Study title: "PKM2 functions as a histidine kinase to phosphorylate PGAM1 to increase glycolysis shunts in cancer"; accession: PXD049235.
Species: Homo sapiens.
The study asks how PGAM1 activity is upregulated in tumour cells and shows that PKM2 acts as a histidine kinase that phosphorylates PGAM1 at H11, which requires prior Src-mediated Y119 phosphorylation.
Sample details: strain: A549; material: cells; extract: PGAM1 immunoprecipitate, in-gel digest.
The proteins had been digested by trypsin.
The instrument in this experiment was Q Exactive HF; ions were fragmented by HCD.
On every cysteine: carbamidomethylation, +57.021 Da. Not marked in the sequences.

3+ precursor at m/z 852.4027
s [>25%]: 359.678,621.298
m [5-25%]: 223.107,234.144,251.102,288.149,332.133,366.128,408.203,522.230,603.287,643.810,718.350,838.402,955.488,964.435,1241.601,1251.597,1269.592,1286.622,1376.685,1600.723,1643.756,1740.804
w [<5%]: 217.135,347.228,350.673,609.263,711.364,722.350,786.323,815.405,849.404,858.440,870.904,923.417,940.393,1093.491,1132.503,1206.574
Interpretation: RSYDVPPPPMEPD[Dehydrated]HPFYSNISK
Probability: 0.85
Monoisotopic mass: 2554.1951 Da
Precursor neutral mass: 2554.186 Da
What each peak is: 621.30 [b(5)], 359.68 [b(6)++], 522.23 [b(4)], 234.14 [y(2)], 366.13 [SYD internal], 1269.59 [b(11)], 955.49 [y(8)], 1286.62 [y(11)], 1643.76 [y(14)], 408.20 [b(7)++], 223.11 [SY-CO internal], 603.29 [b(5)-H2O], 643.81 [y(11)++], 718.35 [b(6)], 1600.72 [b(14)], 1740.80 [y(15)], 332.13 [PD[Dehydrated]H internal], 1241.60 [a(11)], 251.10 [SY internal], 1251.60 [b(11)-H2O], 711.36 [y(6)], 870.90 [y(15)++], 815.41 [b(7)], 858.44 [y(7)], 350.67 [b(6)-H2O++], 347.23 [y(3)], 722.35 [PFYSNI internal], 609.26 [PFYSN internal]